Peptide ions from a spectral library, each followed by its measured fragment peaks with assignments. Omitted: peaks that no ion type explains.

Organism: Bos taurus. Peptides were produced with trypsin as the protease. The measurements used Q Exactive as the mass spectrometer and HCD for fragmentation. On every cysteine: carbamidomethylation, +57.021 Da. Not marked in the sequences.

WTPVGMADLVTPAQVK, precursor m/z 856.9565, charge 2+
147.113 320 y1
254.149 153 internal PVG
288.134 189 b2
385.192 145 b3
542.331 469 y5
643.383 365 y6
704.376 173 y14-H2O++
713.393 999 y14++
742.445 301 y7
970.548 324 y9
1041.594 370 y10
1172.640 160 y11
1229.666 475 y12
1425.772 239 y14
ID confidence: 99%

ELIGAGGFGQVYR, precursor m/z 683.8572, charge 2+
175.119 200 y1
215.139 801 a2
243.134 529 b2
299.173 176 internal IGAG
395.227 155 b4-H2O
622.328 241 y5
883.443 723 y8
954.481 208 y9
1011.505 999 y10
1124.585 165 y11
ID confidence: 99%

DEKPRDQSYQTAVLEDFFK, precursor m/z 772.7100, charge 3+
147.113 347 y1
217.082 421 a2
245.077 182 b2
294.181 281 y2
441.247 285 y3
556.281 344 y4
624.291 383 b10++
665.808 188 b11-H2O++
666.307 213 b11-NH3++
674.806 206 b11++
685.322 474 y5
701.326 206 b12-H2O++
701.825 220 b12-NH3++
710.333 395 b12++
759.862 189 b13++
766.703 275 parent-H2O+++
767.035 443 parent-NH3+++
798.402 931 y6
897.471 919 y7
938.441 168 b16++
956.440 224 b8
963.967 251 y16-NH3++
968.509 672 y8
972.480 684 y16++
1069.555 999 y9
1119.506 274 b9
1180.589 213 y10-NH3
1197.620 329 y10
ID confidence: 99%